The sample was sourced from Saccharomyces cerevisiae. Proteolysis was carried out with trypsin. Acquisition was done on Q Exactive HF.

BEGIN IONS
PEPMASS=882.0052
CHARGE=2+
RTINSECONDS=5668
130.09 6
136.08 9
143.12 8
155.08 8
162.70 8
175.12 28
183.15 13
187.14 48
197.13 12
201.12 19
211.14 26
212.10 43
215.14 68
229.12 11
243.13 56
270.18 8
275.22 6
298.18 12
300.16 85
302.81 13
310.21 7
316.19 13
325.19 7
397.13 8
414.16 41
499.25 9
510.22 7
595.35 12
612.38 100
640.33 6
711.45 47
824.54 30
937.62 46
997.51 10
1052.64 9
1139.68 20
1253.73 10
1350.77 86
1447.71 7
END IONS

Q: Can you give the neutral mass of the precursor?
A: The m/z less the proton mass (1.00728), all multiplied by 2, is 1761.996 Da.

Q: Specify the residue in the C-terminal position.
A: Arginine, i.e. R.

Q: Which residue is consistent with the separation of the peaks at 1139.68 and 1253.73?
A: The peaks are 114.05 apart, matching asparagine (N) with residue mass 114.04.

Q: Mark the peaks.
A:
175.12  y1
612.38  y5
711.45  y6
824.54  y7
937.62  y8
1052.64  y9
1139.68  y10
1253.73  y11
1350.77  y12
243.13  b2
300.16  b3
595.35  y5-NH3
215.14  a2
183.15  LP-CO internal
197.13  VP internal
201.12  DL-CO internal
211.14  LP internal
212.10  PN internal
229.12  DL internal
310.21  IVP internal
325.19  LPN internal
414.16  PNSD internal
640.33  PNSDLI internal

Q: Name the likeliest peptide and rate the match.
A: LEGLPNSDLIVPLVQR, 99%

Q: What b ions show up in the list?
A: b2 and b3.

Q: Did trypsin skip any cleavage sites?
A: Missed sites: 0.

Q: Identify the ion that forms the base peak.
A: What appears at m/z 612.38 is y5, namely the last 5 residues (PLVQR), charge 1+.

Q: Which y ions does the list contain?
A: y1, y5, y6, y7, y8, y9, y10, y11 and y12.